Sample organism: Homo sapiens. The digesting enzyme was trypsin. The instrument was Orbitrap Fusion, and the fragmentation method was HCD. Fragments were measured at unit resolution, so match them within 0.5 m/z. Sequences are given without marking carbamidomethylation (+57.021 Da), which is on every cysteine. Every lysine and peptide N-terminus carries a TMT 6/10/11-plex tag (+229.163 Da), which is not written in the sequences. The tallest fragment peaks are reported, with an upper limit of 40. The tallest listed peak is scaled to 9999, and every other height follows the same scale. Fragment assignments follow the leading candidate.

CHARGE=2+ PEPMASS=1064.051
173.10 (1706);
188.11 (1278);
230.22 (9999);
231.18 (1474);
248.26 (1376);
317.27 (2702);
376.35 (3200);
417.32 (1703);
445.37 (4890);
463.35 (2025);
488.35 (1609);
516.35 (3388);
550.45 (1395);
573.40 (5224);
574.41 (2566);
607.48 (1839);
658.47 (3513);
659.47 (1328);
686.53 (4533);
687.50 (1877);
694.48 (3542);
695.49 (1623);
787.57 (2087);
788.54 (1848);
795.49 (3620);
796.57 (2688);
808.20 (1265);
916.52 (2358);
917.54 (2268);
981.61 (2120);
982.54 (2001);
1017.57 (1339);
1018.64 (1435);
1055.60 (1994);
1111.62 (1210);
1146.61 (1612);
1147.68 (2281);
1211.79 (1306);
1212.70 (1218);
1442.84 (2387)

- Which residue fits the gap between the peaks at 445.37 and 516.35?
  The distance between the peaks is 70.98, which fits the residue mass of alanine (A), 71.04.

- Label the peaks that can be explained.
  376.35 -> y1, 463.35 -> y2, 550.45 -> y3, 607.48 -> y4, 694.48 -> y5, 795.49 -> y6, 981.61 -> y7, 1211.79 -> y9, 317.27 -> b1, 445.37 -> b2, 516.35 -> b3, 573.40 -> b4, 686.53 -> b5, 787.57 -> b6, 916.52 -> b7, 1017.57 -> b8, 1146.61 -> b9, 417.32 -> a2, 488.35 -> a3, 658.47 -> a5, 574.41 -> b4 isotope, 687.50 -> b5 isotope, 695.49 -> y5 isotope, 1212.70 -> y9 isotope

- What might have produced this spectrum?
  SQAGITETEWTSGSSK (0.99)

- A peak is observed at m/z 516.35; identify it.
  The annotation at m/z 516.35 is b3, which stands for the first 3 residues (SQA), charge 1+.

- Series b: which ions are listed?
  b1, b2, b3, b4, b5, b6, b7, b8 and b9.

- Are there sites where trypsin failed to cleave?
  No missed sites.